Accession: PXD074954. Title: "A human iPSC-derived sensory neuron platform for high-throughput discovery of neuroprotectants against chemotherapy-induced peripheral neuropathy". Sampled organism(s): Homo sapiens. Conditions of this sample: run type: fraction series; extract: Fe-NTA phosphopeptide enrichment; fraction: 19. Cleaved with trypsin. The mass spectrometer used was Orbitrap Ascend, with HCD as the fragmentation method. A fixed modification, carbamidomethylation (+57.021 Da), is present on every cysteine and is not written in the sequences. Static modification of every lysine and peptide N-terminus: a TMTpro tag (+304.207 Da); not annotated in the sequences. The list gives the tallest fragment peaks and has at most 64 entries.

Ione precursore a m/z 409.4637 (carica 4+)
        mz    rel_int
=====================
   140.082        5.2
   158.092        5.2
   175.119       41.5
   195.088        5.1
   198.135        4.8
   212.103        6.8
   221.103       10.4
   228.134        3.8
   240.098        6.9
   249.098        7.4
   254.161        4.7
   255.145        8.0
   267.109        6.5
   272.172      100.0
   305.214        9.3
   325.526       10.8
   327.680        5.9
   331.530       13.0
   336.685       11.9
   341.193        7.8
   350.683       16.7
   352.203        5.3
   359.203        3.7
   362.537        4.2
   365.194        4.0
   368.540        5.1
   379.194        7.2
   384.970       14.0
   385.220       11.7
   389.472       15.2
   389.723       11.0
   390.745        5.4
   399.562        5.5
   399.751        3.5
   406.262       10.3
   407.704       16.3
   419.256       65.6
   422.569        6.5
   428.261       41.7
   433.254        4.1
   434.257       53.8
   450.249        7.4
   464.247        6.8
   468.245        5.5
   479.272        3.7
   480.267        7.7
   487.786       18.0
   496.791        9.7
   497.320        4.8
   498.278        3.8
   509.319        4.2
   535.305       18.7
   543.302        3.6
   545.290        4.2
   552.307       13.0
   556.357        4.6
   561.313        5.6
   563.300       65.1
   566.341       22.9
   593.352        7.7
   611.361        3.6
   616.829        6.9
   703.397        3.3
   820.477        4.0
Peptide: EEHGGLIRS[Phospho]PR
Assignment confidence: 0.99
Could also be: none
Theoretical neutral mass: 1633.8262 Da
Precursor error: -0.3 ppm
Bonds covered: 9 of 10
Taxon: Homo sapiens
Measured neutral mass: 1633.826 Da
Peak identities:
ion	m/z
y1	175.12
y2	272.17
y8²⁺	468.25
b1	434.26
b2	563.30
b3²⁺	350.68
b4²⁺	379.19
b5²⁺	407.70
b6²⁺	464.25
b8³⁺	399.56
y1-NH3	158.09
y2-H2O	254.16
y2-NH3	255.15
y3-H3PO4	341.19
y7-H3PO4²⁺	390.75
y8-H3PO4²⁺	419.26
y9-H3PO4²⁺	487.79
y10-H3PO4²⁺	552.31
b2-H2O	545.29
a1	406.26
a2	535.31
parent-H3PO4⁴⁺	384.97
int HG	195.09
int GGL	228.13
int EH-H2O	249.10
int EH	267.11
int HGGL	365.19
cleaved tag	305.21
parent-H3PO4⁴⁺ M+1	385.22